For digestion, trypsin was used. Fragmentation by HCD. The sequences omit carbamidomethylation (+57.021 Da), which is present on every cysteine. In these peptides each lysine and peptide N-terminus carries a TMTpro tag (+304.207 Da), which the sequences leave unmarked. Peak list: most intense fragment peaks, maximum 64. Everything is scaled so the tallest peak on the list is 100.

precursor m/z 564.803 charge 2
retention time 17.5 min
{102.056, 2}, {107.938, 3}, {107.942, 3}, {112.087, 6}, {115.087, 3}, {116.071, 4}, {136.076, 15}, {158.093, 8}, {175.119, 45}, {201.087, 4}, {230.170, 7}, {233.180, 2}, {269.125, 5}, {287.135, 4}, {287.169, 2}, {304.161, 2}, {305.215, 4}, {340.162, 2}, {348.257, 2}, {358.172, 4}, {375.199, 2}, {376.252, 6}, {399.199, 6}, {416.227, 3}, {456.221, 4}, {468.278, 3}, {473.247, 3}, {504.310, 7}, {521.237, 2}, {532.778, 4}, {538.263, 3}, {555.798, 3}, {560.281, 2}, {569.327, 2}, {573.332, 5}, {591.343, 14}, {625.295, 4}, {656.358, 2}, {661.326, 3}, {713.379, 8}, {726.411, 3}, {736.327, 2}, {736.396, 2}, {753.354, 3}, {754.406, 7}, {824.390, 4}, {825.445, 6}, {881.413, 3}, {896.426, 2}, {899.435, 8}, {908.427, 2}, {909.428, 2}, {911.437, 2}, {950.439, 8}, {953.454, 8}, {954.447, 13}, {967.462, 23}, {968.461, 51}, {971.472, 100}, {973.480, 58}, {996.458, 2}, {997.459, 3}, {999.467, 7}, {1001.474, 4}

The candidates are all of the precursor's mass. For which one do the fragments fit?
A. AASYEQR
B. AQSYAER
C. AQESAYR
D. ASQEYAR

Answer: B

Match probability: 99%
Fragment assignments:
m/z 175.119: y1
m/z 136.076: Imm-Y
m/z 591.343: b3
m/z 158.093: y1-17
m/z 754.406: b4
m/z 504.310: b2
m/z 376.252: b1
m/z 112.087: Imm-R-17
m/z 825.445: b5
m/z 573.332: b3-18
m/z 287.135: y2-17
m/z 305.215: tag ion
m/z 625.295: y5
m/z 358.172: y3-17
m/z 726.411: a4
m/z 753.354: y6
m/z 538.263: y4
m/z 555.798: precursor-18^2
m/z 375.199: y3
m/z 736.396: b4-18
m/z 304.161: y2
m/z 521.237: y4-17
m/z 736.327: y6-17
m/z 102.056: Imm-E
m/z 348.257: a1